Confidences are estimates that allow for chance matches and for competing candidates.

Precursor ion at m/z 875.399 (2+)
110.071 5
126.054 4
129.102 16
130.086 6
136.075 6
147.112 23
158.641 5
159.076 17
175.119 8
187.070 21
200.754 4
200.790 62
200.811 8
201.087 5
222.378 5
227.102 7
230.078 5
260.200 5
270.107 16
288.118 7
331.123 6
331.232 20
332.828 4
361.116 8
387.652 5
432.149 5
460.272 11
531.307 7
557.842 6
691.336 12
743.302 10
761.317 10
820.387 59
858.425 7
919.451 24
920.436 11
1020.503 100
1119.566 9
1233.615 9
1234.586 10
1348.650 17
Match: DATNDNVTVEC(cam)AEAIK, almost certain
PTMs: carbamidomethylation on C11
Formula: C70H116N20O30S
Calculated monoisotopic mass: 1748.7887 Da
Bond coverage: 14 of 15
From protein: Isocitrate dehydrogenase [NADP] (LOC551276, A0A7M7R7E3)
Organism: Apis mellifera
Neutral mass: 1748.783 Da
Assigned peaks: y1-H2O = 129.102 | y1-NH3 = 130.086 | y1 = 147.112 | a2 = 159.076 | b2 = 187.070 | internal AE = 201.087 | internal ND = 230.078 | y2 = 260.200 | b3-H2O = 270.107 | b3 = 288.118 | internal TND = 331.123 | y3 = 331.232 | internal EC(cam)A = 361.116 | y4 = 460.272 | y5 = 531.307 | y6 = 691.336 | y7 = 820.387 | y8 = 919.451 | y9 = 1020.503 | y10 = 1119.566 | y11 = 1233.615 | y12 = 1348.650

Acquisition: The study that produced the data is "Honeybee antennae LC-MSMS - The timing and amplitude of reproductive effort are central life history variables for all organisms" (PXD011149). Source organism: Apis mellifera. Cleaved with trypsin. Instrument = Q Exactive.